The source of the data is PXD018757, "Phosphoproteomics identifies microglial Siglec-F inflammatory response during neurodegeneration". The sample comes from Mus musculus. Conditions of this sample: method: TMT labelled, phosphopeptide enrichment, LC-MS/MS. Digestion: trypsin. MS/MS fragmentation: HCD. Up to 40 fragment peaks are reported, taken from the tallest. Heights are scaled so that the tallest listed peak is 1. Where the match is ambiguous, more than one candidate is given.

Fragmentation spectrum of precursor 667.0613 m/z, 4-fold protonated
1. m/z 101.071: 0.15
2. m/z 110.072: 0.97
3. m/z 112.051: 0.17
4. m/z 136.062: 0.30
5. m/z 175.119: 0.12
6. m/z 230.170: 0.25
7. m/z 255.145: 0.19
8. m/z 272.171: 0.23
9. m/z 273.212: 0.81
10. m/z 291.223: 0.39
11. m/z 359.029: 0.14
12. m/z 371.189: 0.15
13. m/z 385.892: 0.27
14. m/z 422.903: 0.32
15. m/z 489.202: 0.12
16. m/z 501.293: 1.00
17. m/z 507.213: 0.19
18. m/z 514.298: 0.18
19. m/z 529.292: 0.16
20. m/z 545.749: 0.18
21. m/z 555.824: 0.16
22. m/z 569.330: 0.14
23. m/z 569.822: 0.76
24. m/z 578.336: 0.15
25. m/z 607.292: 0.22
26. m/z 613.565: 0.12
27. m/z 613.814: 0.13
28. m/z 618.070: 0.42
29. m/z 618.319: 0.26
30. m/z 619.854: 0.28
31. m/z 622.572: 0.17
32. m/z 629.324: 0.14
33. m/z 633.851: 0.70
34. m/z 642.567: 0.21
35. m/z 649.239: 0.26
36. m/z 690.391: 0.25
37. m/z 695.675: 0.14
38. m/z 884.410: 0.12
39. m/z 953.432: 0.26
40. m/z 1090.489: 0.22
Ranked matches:
1. [+229.1629]-K[+229.1629]QGGGDHQIHS[+79.9663]AS[+79.9663]DDEIPR | 0.99
Calculated monoisotopic mass: 2664.2100 Da
Mass error: +2.3 ppm
Cleavages seen: 8 of 18
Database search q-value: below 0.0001
Stretches of unproven order: K1-D6, H10-D14, E16-I17
Assignments:
b6++	501.293
imm(H)	110.072
b7++	569.822
b8++	633.851
b8+++	422.903
intact tag	230.170
b9++	690.391
y2+	272.171
parent-H3PO4++++	642.567
y2-NH3+	255.145
y4+	514.298
imm(Q)	101.071
y5+	629.324
y8-H3PO4+	884.410
y1+	175.119